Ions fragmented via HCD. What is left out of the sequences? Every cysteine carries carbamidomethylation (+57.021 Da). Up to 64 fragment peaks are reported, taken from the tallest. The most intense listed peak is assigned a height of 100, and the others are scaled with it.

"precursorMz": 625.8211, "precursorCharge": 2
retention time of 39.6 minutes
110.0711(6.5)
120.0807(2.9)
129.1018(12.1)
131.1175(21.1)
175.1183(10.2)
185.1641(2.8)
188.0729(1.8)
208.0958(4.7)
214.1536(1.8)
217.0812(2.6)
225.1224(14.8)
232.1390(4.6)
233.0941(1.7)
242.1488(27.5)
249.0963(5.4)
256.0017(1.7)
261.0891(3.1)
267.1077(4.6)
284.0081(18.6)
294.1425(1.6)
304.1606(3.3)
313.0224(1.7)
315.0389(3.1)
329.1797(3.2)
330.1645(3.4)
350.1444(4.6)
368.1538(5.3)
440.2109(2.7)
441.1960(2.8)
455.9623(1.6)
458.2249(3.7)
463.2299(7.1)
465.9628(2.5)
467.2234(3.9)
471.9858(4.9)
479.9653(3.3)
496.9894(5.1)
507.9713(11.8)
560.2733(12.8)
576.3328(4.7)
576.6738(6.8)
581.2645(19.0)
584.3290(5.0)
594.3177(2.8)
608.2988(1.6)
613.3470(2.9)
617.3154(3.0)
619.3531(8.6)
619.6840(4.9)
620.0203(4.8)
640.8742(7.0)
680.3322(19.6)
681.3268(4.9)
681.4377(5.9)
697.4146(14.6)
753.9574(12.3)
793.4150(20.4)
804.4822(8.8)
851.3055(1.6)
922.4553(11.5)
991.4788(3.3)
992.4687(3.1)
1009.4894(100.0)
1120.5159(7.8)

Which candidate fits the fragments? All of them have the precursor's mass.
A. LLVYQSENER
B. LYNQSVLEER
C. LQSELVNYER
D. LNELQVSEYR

LQSELVNYER, choice C.

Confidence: confident, 99%
What each peak is: y8 at 1009.4894, b2 at 242.1488, y6 at 793.4150, y5 at 680.3322, y4 at 581.2645, b2-NH3 at 225.1224, y9-H2O²⁺ at 560.2733, y7 at 922.4553, y1 at 175.1183, y9-NH3 at 1120.5159, y3 at 467.2234, b4 at 458.2249, internal SEL at 330.1645, y2 at 304.1606, y8-H2O at 991.4788, b3 at 329.1797, y8-NH3 at 992.4687, b4-NH3 at 441.1960, b4-H2O at 440.2109, internal SE at 217.0812, a2 at 214.1536